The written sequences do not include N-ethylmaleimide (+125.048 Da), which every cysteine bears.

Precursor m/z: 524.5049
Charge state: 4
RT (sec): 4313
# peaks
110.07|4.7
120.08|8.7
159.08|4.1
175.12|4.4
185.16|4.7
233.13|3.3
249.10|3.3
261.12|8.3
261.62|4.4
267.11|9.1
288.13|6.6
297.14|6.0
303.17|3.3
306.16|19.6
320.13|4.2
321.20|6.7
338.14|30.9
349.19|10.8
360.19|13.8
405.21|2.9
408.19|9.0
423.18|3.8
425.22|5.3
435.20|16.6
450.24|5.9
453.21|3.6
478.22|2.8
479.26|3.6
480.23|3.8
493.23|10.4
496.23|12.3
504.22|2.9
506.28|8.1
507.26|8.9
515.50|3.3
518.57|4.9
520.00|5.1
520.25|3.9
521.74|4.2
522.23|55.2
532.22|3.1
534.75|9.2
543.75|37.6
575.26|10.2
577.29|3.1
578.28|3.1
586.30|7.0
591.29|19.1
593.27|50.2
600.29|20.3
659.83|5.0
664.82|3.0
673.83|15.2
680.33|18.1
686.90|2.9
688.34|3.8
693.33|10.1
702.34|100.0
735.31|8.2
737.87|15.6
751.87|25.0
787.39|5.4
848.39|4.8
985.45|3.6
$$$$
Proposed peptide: SFNRDDLHTLFGVASEMR, very strong
PTMs: none
Calculated monoisotopic mass: 2093.9953 Da
Error: -2.3 ppm
Annotation:
m/z 702.34: b12 2+
m/z 522.23: y4
m/z 593.27: y5
m/z 543.75: b9 2+
m/z 751.87: b13 2+
m/z 600.29: b10 2+
m/z 306.16: y2
m/z 591.29: b10-H2O 2+
m/z 435.20: y3
m/z 673.83: b11 2+
m/z 493.23: b8 2+
m/z 575.26: y5-H2O
m/z 693.33: b12-H2O 2+
m/z 534.75: b9-H2O 2+
m/z 120.08: immonium F
m/z 735.31: b6
m/z 288.13: y5-H2O 2+
m/z 297.14: y5 2+
m/z 787.39: b14 2+
m/z 520.00: p-H2O 4+
m/z 848.39: b7
m/z 110.07: immonium H
m/z 175.12: y1
m/z 261.62: y4 2+
m/z 159.08: int. AS
m/z 520.25: p-NH3 4+
m/z 985.45: b8
m/z 664.82: b11-H2O 2+
m/z 504.22: y4-H2O

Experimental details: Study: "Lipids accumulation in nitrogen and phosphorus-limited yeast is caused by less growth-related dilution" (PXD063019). Species listed for the study: Yarrowia lipolytica and Rhodotorula toruloides. The sample: strain: IFO0880; material: cells; method: label-free data-dependent acquisition, Orbitrap Fusion Lumos. enzyme=trypsin. Fragmentation by HCD.